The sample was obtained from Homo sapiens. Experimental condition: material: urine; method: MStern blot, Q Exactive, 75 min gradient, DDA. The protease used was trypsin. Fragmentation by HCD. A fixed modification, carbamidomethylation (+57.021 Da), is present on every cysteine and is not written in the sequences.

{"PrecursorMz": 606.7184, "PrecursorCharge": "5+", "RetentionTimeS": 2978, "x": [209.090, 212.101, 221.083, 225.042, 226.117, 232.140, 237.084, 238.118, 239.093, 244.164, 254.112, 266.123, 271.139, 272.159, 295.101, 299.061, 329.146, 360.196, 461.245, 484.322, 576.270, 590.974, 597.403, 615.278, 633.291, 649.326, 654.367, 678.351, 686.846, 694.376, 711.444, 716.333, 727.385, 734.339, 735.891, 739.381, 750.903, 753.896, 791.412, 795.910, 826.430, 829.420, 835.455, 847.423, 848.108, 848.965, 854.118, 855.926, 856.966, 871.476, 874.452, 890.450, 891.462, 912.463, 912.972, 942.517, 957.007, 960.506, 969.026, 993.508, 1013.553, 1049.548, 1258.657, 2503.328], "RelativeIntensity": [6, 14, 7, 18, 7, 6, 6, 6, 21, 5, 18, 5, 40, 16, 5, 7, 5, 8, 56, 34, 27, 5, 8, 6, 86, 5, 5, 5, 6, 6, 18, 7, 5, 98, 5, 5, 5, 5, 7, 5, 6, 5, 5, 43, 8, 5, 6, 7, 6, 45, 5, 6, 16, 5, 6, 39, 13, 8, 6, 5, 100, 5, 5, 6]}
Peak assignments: [(232.14, "y2"), (254.11, "b3-NH3"), (266.12, "int HQ"), (271.14, "b3"), (272.16, "int LTG"), (329.15, "int AQE"), (360.20, "y3"), (461.25, "y4"), (576.27, "y5"), (615.28, "y6-H2O"), (633.29, "y6"), (649.33, "int PVHLDS"), (686.85, "y12++"), (716.33, "y7-H2O"), (734.34, "y7"), (750.90, "y13++"), (829.42, "y8-H2O"), (847.42, "y8"), (890.45, "b25+++"), (960.51, "y9")]
Assignment: NGVAQEPVHLDSPAIKHQFLLTGDTQGR via the M+1 peak
Confidence in the match: 0.90
Modifications: none | Elemental formula: C132H210N40O42 | Calculated mass: 3027.5526 Da | Bonds covered: 11 of 27 | Protein: Alpha-1B-glycoprotein (A1BG, P04217) | Order taken from the database: N1-V3, A4-I15, H17-F19, G27-R28